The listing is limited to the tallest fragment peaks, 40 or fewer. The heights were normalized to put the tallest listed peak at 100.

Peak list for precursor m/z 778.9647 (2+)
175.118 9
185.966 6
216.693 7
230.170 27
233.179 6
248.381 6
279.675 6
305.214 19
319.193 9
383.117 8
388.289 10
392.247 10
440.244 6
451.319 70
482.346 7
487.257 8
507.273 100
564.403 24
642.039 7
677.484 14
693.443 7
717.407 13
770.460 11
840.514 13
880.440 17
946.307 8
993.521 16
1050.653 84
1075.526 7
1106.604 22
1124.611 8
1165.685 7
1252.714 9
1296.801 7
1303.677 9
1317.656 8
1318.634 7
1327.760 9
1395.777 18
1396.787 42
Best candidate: [TMTpro]-SDPIM[Dioxidation]LLK[TMTpro] (90%)
Modifications: a TMTpro tag on the N-terminus, dioxidation on M5 and a TMTpro tag on K8; Chemical formula: C57[13C]14H123N11[15N]4O20S; Calculated monoisotopic mass: 1555.9141 Da; Matched intensity: 61%; Protein match: Pyruvate dehydrogenase E1 component subunit alpha, somatic form, mitochondrial (Pdha1, P35486); Neutral mass: 1555.915 Da
Peak identities: b2 at 507.273; y6 at 1050.653; y1 at 451.319; y2 at 564.403; b7 at 1106.604; tag ion at 305.214; b5 at 880.440; b6 at 993.521; y3 at 677.484; b4 at 717.407; y4 at 840.514; b1 at 392.247; internal-PIM[Dioxidation]L at 487.257; y7 at 1165.685

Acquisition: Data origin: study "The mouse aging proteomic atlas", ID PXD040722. The sample under study is from Mus musculus. Recorded for this sample: strain: C57BL/6J; genotype: wild type; mixed in run: ages 6, 15, 24 and 30 months. Enzymatic digestion was performed using trypsin. Instrument = Orbitrap Fusion Lumos.